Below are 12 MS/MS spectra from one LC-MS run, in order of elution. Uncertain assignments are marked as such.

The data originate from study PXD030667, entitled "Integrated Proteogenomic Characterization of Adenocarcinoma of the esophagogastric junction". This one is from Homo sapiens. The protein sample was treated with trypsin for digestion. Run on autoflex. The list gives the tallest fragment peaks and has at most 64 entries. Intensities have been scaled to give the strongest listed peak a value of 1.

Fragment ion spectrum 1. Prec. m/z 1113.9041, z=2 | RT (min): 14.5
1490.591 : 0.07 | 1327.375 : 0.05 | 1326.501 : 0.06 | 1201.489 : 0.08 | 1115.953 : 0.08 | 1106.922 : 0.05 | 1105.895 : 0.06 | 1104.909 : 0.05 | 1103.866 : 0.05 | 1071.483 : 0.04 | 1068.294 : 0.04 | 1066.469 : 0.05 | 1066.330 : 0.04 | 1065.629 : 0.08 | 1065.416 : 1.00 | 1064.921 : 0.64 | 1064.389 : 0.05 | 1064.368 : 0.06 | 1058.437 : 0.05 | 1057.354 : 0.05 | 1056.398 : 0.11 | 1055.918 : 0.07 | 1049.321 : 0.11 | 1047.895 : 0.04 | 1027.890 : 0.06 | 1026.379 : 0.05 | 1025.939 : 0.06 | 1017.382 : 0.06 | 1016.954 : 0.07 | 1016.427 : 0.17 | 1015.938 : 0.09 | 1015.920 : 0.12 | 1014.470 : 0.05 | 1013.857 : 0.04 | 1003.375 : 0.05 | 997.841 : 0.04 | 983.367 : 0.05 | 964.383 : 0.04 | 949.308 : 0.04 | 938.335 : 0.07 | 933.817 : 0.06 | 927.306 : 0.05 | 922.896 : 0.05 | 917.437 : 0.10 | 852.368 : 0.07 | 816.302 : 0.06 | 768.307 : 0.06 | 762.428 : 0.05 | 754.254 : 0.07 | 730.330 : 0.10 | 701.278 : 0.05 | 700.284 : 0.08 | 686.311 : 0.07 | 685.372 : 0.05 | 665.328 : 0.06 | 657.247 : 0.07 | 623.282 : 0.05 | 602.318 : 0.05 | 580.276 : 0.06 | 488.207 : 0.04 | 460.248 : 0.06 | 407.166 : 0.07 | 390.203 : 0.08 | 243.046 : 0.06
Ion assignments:
ion	m/z
precursor-H3PO4++ M+1	1065.416
precursor-H3PO4++	1064.921
y11	917.437
b6-H3PO4	700.284
y6	460.248
b7	927.306
y8	602.318
precursor-H2O++	1104.909
y19-NH3++	964.383
Sequence: S(ph)DREETES(ph)SEGEEAAAGGGAK, probability 35%; alternatively S(ph)DREETESS(ph)EGEEAAAGGGAK, probability 30%; alternatively SDREET(ph)ES(ph)SEGEEAAAGGGAK, probability 10%; alternatively SDREET(ph)ESS(ph)EGEEAAAGGGAK, probability 10%; alternatively anything else, probability 15%
The doubt is over which residue is modified.
Observed mass: 2225.794 Da

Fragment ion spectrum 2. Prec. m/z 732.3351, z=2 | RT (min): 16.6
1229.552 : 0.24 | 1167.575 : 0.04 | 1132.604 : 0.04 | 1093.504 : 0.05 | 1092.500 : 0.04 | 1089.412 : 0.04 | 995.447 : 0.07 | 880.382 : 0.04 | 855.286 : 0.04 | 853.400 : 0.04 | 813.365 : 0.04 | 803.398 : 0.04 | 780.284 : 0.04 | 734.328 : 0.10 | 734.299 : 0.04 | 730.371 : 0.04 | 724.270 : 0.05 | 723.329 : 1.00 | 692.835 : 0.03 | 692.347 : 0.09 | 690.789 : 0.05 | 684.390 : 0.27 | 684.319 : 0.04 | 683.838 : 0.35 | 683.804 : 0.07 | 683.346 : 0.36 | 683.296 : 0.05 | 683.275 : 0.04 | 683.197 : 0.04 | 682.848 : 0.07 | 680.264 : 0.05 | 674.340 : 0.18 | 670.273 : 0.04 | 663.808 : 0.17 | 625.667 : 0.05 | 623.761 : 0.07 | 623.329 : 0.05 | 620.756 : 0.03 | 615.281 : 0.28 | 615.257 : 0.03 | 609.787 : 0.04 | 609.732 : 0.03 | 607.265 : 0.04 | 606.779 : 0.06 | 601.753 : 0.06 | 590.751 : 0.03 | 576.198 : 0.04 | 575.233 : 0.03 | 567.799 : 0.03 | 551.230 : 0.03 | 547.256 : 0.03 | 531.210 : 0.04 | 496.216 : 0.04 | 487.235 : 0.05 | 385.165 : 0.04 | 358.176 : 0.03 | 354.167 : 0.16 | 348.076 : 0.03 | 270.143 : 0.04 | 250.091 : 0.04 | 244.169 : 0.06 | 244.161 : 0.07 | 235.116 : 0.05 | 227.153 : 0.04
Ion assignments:
ion	m/z
precursor-H2O++	723.329
precursor-H3PO4++	683.346
y11++	615.281
y6	684.390
y11	1229.552
y12++	663.808
b3-H2O	354.167
y9	995.447
y11-NH3++	606.779
b11-H2O++	601.753
y2	244.169
b2	235.116
y10 M+1	1093.504
y10	1092.500
b10-H2O	1089.412
b7	780.284
Sequence: HPHPGSS(ph)PETLPK, probability 75%; alternatively HPHPGS(ph)SPETLPK, probability 20%
The doubt is over which residue is modified.
Observed mass: 1462.656 Da

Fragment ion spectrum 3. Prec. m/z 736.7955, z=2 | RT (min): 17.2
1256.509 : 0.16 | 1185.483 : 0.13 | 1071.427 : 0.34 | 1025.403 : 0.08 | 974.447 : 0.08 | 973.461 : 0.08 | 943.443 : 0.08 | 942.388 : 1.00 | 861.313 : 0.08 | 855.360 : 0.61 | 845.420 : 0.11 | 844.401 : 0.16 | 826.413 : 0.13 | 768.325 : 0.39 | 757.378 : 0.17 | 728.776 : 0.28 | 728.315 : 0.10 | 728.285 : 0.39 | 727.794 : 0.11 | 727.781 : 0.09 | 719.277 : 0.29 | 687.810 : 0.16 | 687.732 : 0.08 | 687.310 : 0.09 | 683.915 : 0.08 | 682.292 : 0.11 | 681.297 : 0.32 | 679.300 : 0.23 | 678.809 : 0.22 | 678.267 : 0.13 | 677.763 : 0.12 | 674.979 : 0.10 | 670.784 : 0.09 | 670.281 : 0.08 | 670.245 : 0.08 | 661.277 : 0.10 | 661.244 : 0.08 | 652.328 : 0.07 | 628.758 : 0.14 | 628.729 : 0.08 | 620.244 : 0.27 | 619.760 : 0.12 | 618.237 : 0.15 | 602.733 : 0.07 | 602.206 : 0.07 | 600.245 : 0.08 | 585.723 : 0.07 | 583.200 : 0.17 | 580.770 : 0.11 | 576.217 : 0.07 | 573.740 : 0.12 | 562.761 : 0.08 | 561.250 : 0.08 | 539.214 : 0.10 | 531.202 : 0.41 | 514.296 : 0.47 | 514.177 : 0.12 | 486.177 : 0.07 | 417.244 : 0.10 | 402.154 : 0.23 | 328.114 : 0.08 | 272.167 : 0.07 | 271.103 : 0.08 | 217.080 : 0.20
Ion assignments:
ion	m/z
y8	942.388
y7	855.360
y4	514.296
b5	531.202
y6	768.325
precursor-NH3++	728.285
y9	1071.427
y5	681.297
y11-NH3++	620.244
b2	217.080
y7-H3PO4	757.378
y11	1256.509
precursor-H3PO4++	687.810
y8-H3PO4	844.401
b6	618.237
y11++	628.758
y12-NH3++ M+1	678.267
y10	1185.483
b5-NH3	514.177
y11-H2O++	619.760
y12-NH3++	677.763
precursor-H2O++	727.794
y3	417.244
y9-H3PO4	973.461
b9-H3PO4	861.313
Sequence: TDANESSSS(ph)PEIR, probability 98%
Cleavages seen: 9 of 12
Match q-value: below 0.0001
Observed mass: 1471.576 Da
Residues whose order the peaks leave open: T1-D2, E11-R13

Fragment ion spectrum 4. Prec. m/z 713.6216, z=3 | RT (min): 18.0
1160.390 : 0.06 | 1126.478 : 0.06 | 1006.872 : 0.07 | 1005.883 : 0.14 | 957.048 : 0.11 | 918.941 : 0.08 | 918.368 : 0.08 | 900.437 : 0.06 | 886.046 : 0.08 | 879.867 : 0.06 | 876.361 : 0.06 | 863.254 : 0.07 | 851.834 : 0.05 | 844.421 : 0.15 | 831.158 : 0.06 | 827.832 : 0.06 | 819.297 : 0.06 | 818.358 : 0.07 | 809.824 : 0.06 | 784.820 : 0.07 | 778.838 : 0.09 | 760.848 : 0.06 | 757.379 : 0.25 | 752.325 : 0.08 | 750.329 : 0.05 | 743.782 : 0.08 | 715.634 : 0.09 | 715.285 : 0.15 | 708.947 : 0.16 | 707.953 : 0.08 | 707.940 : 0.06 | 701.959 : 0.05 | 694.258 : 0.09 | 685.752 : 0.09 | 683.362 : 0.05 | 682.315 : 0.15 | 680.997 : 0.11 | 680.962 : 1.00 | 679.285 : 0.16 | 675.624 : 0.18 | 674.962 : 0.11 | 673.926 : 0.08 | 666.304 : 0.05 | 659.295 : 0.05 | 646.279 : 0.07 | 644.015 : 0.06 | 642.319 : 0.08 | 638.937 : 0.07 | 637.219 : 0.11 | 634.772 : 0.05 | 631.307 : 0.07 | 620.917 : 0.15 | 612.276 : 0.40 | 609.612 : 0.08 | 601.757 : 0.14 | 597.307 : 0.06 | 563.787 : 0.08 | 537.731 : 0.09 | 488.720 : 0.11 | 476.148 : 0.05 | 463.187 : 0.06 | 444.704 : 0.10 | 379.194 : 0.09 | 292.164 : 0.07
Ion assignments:
ion	m/z
precursor-H3PO4+++	680.962
y17++	1005.883
a3	379.194
precursor-NH3+++	707.953
y12-H3PO4++	646.279
b2	292.164
y6	666.304
b6	750.329
Sequence: KYDDDIS(ph)PSEDKDTDSTK, probability 40%; alternatively KYDDDISPS(ph)EDKDTDSTK, probability 10%; alternatively anything else, probability 50%
The doubt is over which residue is modified.
Observed mass: 2137.843 Da

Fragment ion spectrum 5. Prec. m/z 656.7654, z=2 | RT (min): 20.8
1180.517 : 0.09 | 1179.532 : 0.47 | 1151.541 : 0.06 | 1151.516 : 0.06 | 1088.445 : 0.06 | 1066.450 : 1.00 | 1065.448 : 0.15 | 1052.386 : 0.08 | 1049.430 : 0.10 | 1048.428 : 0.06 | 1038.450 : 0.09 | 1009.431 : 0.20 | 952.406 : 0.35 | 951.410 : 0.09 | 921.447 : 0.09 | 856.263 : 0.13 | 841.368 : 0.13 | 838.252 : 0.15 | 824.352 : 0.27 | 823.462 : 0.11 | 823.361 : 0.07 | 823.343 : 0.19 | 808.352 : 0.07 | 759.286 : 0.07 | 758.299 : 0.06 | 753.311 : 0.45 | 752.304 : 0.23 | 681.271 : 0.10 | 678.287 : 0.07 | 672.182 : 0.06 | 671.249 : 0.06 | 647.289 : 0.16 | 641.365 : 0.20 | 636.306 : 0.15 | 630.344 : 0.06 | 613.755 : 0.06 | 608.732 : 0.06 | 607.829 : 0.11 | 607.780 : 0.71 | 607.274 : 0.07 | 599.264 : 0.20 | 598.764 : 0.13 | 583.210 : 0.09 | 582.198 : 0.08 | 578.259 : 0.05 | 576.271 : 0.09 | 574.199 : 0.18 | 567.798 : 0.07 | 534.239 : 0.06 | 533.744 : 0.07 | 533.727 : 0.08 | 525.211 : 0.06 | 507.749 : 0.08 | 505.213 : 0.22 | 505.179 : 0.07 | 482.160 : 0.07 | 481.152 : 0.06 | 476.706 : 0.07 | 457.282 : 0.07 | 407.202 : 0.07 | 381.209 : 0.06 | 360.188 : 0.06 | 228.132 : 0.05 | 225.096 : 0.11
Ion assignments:
ion	m/z
precursor-H3PO4++	607.780
y6	641.365
b5-H3PO4	574.199
b7-H2O	838.252
b7	856.263
y8-H3PO4	823.462
b2	225.096
y8	921.447
b9	1052.386
y4	457.282
b4-H3PO4	407.202
b4	505.179
y7	808.352
b7-H3PO4	758.299
y9	1088.445
b6-H3PO4	671.249
b5	672.182
Sequence: SHS(ph)LS(ph)PSPVNK, probability 90%; alternatively S(ph)HSLS(ph)PSPVNK, probability 10%
The doubt is over which residue is modified.
Cleavages seen: 6 of 10
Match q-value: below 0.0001
Observed mass: 1311.516 Da
Residues whose order the peaks leave open: S1-H2, P6-S7, P8-V9, N10-K11

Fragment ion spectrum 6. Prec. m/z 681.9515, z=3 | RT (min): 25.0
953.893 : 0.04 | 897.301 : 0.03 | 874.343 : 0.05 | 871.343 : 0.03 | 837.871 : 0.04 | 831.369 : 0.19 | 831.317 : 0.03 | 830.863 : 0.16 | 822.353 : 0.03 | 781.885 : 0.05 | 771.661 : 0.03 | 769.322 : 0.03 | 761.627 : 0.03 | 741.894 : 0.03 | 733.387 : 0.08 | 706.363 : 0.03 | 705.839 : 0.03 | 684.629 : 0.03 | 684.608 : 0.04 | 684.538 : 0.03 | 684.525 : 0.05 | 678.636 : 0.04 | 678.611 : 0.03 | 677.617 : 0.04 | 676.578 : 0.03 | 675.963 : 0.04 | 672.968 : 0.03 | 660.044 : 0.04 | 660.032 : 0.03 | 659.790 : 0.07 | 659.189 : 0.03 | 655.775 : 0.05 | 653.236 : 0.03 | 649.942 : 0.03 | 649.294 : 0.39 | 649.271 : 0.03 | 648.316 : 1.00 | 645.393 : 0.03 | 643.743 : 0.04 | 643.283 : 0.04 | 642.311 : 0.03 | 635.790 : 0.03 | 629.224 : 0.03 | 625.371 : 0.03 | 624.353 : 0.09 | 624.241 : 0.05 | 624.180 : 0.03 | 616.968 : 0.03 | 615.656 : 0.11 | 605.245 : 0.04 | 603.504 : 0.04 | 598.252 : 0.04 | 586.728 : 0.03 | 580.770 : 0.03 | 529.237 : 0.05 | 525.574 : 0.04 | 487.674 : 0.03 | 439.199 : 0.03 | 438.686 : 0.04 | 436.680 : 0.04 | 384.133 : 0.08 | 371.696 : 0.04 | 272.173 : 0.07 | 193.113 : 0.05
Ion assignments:
ion	m/z
precursor-H3PO4+++	649.294
y14++ M+1	831.369
y14++	830.863
b3	384.133
y2	272.173
y14-H3PO4++	781.885
b15-H3PO4++	837.871
precursor-H2O+++	675.963
y16++	953.893
y5-H3PO4	605.245
y7-H3PO4++	438.686
b13-H3PO4++	705.839
y7++	487.674
y14-NH3++	822.353
Sequence: HMDPPPAPVQDRS(ph)PS(ph)PR, probability 85%; alternatively anything else, probability 15%
Cleavages seen: 4 of 16
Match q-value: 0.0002
Observed mass: 2042.833 Da
Residues whose order the peaks leave open: M2-D3, P4-Q10, D11-S15, P16-R17

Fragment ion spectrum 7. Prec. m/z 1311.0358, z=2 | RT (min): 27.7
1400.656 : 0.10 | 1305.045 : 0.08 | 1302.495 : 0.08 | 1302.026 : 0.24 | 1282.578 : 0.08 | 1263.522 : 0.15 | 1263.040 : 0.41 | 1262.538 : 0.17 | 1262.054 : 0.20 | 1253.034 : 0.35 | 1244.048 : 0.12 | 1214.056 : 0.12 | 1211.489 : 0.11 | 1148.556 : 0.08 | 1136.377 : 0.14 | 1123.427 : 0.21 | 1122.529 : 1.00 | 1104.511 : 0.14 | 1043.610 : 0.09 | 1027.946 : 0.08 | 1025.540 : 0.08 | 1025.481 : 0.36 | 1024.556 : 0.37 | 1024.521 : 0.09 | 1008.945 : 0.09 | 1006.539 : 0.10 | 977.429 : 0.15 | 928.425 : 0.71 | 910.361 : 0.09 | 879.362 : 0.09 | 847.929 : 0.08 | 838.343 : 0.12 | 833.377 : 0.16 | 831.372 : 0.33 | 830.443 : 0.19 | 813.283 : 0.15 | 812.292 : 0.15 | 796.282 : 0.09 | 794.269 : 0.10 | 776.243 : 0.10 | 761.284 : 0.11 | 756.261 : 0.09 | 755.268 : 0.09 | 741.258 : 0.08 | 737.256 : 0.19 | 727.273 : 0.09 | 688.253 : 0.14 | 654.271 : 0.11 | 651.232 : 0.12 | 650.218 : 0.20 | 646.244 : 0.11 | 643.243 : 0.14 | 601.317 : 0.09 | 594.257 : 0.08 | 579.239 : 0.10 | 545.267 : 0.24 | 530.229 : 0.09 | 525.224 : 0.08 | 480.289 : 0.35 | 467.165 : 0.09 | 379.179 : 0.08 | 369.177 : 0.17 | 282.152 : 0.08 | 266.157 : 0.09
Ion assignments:
ion	m/z
y10	1122.529
y8	928.425
y10-H3PO4	1024.556
y9	1025.481
y4	480.289
y7	831.372
precursor-H2O++	1302.026
b11	1123.427
b6-H2O	650.218
precursor-H3PO4++	1262.054
b7-H2O	737.256
y8-H3PO4	830.443
int(GPVD)	369.177
y18++	977.429
b8	812.292
int(PPPPSS(ph))	643.243
y10-H2O	1104.511
y13-H3PO4	1400.656
b8-H2O	794.269
a7	727.273
b7	755.268
y11	1282.578
Sequence: EAYSGC(cam)SGPVDSEC(cam)PPPPSS(ph)PVHK, probability 85%; alternatively anything else, probability 15%
Cleavages seen: 10 of 23
Observed mass: 2620.057 Da
Residues whose order the peaks leave open: E1-C6, P9-D11, S12-E13, P18-S20, P21-K24

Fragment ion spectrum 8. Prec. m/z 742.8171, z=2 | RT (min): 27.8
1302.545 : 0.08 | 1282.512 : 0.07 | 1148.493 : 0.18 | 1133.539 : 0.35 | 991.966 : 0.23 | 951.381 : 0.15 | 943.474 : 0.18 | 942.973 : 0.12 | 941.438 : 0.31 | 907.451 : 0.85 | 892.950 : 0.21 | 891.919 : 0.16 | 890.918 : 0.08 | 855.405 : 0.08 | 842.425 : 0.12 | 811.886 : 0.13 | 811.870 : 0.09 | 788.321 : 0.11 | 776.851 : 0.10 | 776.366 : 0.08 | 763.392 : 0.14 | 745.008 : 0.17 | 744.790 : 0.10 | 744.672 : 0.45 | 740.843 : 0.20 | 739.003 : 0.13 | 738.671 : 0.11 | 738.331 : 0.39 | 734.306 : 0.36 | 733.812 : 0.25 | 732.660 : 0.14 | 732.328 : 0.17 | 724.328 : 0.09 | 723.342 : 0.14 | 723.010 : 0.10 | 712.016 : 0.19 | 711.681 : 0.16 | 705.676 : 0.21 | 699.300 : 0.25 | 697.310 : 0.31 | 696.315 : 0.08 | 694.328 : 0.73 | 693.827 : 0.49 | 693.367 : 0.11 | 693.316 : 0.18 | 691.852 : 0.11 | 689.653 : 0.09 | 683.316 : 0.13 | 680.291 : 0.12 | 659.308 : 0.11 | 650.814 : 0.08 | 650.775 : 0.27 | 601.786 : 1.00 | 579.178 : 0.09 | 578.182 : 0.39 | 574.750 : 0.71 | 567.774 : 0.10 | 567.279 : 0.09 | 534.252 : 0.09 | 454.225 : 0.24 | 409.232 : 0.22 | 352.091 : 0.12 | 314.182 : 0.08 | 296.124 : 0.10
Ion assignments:
ion	m/z
y11-H3PO4++	601.786
y8	907.451
precursor-H3PO4++ M+1	694.328
precursor-H3PO4++	693.827
b5	578.182
precursor-NH3++	734.306
y10	1133.539
y6	697.310
y11++	650.775
y12++	699.300
precursor-H2O++	733.812
y8++	454.225
b8	951.381
b3	352.091
y6-NH3	680.291
b7	788.321
y5	534.252
y10++	567.279
y11-H2O	1282.512
Sequence: SPS(ph)PEPIYNSEGK, probability 98%
Cleavages seen: 6 of 12
Observed mass: 1483.620 Da
Residues whose order the peaks leave open: P4-E5, P6-I7, N9-K13

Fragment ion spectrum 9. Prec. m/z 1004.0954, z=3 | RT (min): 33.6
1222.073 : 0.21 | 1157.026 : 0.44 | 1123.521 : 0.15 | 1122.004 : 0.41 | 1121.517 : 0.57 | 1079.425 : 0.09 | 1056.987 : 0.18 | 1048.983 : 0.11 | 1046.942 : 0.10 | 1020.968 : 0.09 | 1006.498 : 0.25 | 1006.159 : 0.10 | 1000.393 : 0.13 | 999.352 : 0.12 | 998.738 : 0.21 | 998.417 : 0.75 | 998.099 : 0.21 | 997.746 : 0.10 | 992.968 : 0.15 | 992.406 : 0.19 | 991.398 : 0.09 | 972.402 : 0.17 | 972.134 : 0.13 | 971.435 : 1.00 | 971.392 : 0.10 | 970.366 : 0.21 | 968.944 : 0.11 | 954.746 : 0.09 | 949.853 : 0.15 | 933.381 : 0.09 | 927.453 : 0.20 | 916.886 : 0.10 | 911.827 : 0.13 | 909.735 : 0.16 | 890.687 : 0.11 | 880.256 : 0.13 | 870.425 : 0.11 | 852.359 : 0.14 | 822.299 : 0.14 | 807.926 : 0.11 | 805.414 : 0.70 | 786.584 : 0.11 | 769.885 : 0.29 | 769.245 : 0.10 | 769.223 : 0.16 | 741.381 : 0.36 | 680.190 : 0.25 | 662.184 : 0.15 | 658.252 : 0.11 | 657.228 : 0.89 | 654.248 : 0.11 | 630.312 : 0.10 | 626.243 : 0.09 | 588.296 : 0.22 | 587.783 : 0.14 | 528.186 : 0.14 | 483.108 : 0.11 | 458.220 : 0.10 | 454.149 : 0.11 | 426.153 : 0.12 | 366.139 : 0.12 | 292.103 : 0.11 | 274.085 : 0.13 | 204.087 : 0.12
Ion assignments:
ion	m/z
precursor-H3PO4+++	971.435
precursor-NH3+++	998.417
y15++	805.414
y20++	1121.517
y21++	1157.026
y13++	741.381
y14++	769.885
b6-H2O	680.190
precursor-H2O+++	998.099
y19++	1056.987
y10++	587.783
b8-H2O	880.256
b4	483.108
b7	769.245
Sequence: EGS(ph)ESQAEEMNEAGPPLEANTETRPEK, probability 80%; alternatively EGSES(ph)QAEEMNEAGPPLEANTETRPEK, probability 10%
The doubt is over which residue is modified.
Observed mass: 3009.264 Da

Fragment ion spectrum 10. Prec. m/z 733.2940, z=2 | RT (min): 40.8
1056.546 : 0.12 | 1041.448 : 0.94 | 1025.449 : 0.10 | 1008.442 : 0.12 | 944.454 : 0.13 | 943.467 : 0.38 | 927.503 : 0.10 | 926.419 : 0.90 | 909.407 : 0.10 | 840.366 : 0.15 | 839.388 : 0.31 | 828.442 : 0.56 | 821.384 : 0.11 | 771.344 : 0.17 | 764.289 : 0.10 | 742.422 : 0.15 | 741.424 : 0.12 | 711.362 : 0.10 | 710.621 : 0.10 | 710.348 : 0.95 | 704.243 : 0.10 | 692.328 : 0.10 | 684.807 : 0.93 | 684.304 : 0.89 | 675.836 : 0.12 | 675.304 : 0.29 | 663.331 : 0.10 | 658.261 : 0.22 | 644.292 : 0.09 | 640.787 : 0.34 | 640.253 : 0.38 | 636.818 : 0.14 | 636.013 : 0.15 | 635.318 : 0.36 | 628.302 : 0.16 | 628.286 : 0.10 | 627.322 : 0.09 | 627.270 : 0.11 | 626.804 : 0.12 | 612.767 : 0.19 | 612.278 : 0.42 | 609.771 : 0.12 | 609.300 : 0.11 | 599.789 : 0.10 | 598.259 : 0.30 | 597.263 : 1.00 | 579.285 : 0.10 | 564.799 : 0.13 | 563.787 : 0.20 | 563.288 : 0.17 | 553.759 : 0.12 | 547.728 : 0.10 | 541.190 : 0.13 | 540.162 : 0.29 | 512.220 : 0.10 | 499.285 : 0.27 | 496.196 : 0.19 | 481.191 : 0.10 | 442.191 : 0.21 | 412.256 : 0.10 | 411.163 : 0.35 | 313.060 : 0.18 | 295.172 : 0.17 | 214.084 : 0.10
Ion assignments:
ion	m/z
y5	597.263
y6	710.348
y9	1041.448
precursor-H3PO4++ M+1	684.807
y8	926.419
precursor-H3PO4++	684.304
y8-H3PO4	828.442
y11-H3PO4++	612.278
y9-H3PO4	943.467
y3	411.163
y12-H3PO4++	640.787
y7	839.388
y5-H3PO4	499.285
b7-H3PO4	658.261
b5-H3PO4	442.191
b8-H3PO4	771.344
y10-H3PO4	1056.546
y7-H2O	821.384
b3-H3PO4	214.084
y4-H3PO4	412.256
y9-H2O++	512.220
Sequence: SGS(ph)LDSELSVS(ph)PK, probability 95%
Cleavages seen: 6 of 12
Observed mass: 1464.573 Da
Residues whose order the peaks leave open: S1-L4, S9-V10, S11-K13

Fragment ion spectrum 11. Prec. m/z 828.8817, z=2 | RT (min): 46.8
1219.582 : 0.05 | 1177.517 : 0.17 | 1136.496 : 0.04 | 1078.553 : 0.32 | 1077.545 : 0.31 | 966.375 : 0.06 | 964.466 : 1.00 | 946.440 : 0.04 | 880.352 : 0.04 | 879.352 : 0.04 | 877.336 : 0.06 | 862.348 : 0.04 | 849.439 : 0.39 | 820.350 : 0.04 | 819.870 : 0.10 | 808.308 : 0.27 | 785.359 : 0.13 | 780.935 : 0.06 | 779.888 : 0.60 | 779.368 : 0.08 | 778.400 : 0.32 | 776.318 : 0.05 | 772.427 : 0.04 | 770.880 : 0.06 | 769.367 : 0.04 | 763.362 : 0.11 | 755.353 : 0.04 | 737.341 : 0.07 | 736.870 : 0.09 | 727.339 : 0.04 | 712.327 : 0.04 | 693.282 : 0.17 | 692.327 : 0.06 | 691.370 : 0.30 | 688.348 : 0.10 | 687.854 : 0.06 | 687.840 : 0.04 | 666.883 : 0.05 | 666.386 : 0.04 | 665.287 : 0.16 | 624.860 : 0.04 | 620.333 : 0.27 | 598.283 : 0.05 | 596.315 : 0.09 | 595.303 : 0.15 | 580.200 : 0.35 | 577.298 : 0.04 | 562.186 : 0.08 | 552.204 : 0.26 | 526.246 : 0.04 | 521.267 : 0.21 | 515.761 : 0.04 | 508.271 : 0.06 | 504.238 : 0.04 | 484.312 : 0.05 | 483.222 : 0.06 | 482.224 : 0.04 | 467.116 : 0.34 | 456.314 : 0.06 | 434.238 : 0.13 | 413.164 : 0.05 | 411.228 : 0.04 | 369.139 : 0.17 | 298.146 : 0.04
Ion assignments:
ion	m/z
y10	964.466
precursor-H3PO4++	779.888
y9	849.439
b5	580.200
b4	467.116
y8	778.400
y11 M+1	1078.553
y11	1077.545
y7	691.370
b7	808.308
y6	620.333
a5	552.204
y5	521.267
b6	693.282
b4-H3PO4	369.139
a6	665.287
b6-H3PO4	595.303
y4	434.238
y15++	785.359
precursor-H2O++	819.870
b5-H2O	562.186
b9	966.375
y14-H3PO4++	687.840
b8 M+1	880.352
b8	879.352
b5-H3PO4	482.224
y5-NH3	504.238
Sequence: SPS(ph)DLLDASAVSATSR, probability 90%; alternatively S(ph)PSDLLDASAVSATSR, probability 5%
The doubt is over which residue is modified.
Cleavages seen: 10 of 15
Observed mass: 1655.749 Da
Residues whose order the peaks leave open: P2-D4, A13-R16

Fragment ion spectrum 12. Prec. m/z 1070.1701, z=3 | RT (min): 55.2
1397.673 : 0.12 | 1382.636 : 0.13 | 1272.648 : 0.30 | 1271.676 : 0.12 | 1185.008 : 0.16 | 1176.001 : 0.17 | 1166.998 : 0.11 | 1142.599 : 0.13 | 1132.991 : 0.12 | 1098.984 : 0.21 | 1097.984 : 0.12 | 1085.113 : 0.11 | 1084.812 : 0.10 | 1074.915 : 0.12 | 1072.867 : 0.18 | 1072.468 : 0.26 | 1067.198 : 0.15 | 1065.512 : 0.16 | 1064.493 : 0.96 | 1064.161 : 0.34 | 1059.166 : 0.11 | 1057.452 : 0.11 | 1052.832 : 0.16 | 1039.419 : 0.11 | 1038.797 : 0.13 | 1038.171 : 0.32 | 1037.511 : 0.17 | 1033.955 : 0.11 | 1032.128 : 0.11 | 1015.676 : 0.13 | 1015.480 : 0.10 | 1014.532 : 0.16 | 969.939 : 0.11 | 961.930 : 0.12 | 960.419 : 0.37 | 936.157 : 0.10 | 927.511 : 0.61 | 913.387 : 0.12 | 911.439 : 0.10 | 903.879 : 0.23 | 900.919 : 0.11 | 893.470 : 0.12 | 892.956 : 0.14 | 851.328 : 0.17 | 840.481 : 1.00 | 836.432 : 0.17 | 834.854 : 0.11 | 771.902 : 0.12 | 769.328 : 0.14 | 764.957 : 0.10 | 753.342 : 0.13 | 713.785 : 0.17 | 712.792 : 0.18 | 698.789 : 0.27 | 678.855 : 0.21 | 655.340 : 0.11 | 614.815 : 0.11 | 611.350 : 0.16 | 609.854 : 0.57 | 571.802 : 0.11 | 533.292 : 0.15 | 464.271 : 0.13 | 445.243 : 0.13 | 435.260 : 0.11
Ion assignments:
ion	m/z
y8	840.481
precursor-NH3+++	1064.493
y9	927.511
b16-H2O++	960.419
precursor-H2O+++	1064.161
b15-H2O++	903.879
b11++	712.792
y16++	836.432
b6	851.328
precursor-H3PO4+++	1037.511
b20-H2O++	1176.001
b20++	1185.008
y10	1014.532
y5	533.292
y17++	892.956
b12++	769.328
b6-H3PO4	753.342
y11	1142.599
b19-NH3++	1132.991
y15++	771.902
b18++	1097.984
b17++	1033.955
y11++	571.802
Sequence: C(cam)QQPRT(ph)PS(ph)PLVLEGTIEQSSPPLSPTTK, probability 90%
Cleavages seen: 9 of 27
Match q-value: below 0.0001
Observed mass: 3207.488 Da
Residues whose order the peaks leave open: C1-T6, P7-V11, G14-E17, P21-L23, S24-K28